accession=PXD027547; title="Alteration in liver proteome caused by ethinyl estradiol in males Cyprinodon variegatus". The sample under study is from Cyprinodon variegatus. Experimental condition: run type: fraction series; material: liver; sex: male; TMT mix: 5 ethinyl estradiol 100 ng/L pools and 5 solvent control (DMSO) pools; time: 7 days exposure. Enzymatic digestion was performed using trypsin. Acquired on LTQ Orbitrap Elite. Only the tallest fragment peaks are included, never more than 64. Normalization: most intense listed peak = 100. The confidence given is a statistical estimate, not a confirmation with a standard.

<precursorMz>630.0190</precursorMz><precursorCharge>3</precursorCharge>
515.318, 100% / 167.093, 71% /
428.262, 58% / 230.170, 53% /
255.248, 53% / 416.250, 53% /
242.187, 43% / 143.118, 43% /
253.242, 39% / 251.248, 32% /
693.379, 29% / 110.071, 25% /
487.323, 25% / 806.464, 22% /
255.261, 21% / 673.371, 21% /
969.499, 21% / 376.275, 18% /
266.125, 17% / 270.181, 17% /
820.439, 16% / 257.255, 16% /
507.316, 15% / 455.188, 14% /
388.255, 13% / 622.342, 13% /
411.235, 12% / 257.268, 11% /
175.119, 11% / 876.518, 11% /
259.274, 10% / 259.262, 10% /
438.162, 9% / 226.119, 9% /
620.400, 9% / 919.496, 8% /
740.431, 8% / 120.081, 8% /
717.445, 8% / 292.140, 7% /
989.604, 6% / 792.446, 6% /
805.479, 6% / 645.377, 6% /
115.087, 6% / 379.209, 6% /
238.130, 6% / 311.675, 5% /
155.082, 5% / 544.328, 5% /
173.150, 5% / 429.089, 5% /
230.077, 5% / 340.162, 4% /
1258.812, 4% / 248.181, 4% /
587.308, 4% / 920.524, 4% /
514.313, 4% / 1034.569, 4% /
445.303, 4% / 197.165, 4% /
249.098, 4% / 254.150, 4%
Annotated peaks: 175.119 [y1+], 428.262 [y4+], 622.342 [y5+], 311.675 [y5++], 693.379 [y6+], 806.464 [y7+], 1034.569 [y9+], 416.250 [b1+], 515.318 [b2+], 740.431 [b4+], 969.499 [b6+], 411.235 [y4-NH3+], 388.255 [a1+], 487.323 [a2+], 254.150 [int. PGV], 340.162 [int. PQN], 379.209 [int. LAH[+57.0215]], 455.188 [int. PQND], 110.071 [immonium H], 230.170 [intact tag]
Leading candidate: [+229.1629]-WVPQNDLLAH[+57.0215]PGVR - 0.90
PTMs: a TMT 6/10/11-plex tag on the N-terminus and carbamidomethylation on H10
Monoisotopic mass: 1887.0318 Da
Precursor error: +1.8 ppm
Explained intensity: 44%
Backbone bonds with an ion: 10 of 13
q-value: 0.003
Measured neutral mass: 1887.035 Da
Order taken from the database: P3-Q4, P11-V13